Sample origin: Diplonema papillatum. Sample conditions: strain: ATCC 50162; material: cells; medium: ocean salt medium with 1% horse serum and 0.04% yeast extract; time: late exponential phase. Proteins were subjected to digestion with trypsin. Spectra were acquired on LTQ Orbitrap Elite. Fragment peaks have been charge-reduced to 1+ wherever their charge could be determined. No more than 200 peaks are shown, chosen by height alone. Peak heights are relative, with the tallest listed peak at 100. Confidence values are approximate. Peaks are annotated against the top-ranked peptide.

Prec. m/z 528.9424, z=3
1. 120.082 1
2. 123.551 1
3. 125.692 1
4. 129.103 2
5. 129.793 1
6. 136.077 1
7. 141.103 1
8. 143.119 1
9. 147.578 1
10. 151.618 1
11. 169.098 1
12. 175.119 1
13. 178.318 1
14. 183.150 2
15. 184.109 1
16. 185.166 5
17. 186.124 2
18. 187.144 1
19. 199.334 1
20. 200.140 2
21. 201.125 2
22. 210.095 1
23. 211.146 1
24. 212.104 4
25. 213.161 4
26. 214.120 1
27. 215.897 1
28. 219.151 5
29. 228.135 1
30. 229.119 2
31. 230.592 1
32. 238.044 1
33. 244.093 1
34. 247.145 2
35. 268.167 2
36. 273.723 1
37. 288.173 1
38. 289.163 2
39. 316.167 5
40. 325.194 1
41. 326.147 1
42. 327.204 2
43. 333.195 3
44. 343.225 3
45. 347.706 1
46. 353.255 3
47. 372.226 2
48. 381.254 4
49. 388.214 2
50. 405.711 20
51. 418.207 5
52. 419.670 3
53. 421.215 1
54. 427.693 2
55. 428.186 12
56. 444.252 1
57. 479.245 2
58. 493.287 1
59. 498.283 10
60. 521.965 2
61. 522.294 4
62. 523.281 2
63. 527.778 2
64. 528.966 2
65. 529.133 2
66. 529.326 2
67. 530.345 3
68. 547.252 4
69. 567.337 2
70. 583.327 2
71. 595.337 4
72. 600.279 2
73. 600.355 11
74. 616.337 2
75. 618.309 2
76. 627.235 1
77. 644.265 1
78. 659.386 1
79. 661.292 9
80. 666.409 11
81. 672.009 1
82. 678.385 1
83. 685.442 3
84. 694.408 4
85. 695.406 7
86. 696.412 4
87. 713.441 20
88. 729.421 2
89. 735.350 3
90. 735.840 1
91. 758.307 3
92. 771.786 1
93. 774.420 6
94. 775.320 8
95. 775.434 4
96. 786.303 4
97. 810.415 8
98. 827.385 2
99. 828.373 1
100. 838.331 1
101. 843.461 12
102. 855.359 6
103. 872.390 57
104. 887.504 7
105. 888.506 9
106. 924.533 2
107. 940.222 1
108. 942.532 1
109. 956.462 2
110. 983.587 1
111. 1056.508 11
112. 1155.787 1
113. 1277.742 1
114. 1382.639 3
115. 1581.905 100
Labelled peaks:
m/z 175.12: y1
m/z 289.16: y2
m/z 418.21: y3
m/z 547.25: y4
m/z 661.29: y5
m/z 872.39: y7
m/z 333.20: b2
m/z 600.36: b5
m/z 713.44: b6
m/z 924.53: b8
m/z 644.27: y5-NH3
m/z 758.31: y6-NH3
m/z 855.36: y7-NH3
m/z 427.69: y7-H2O++
m/z 428.19: y7-NH3++
m/z 618.31: y11-NH3++
m/z 316.17: b2-NH3
m/z 583.33: b5-NH3
m/z 685.44: a6
m/z 268.17: internal PIG
m/z 326.15: internal PNN
m/z 381.25: internal PIGL
m/z 120.08: Imm-F
Proposed sequence: FK(+57.02)PIGLPNNEENR - about even; (+57.02)-FKPIGLPNNEENR - less likely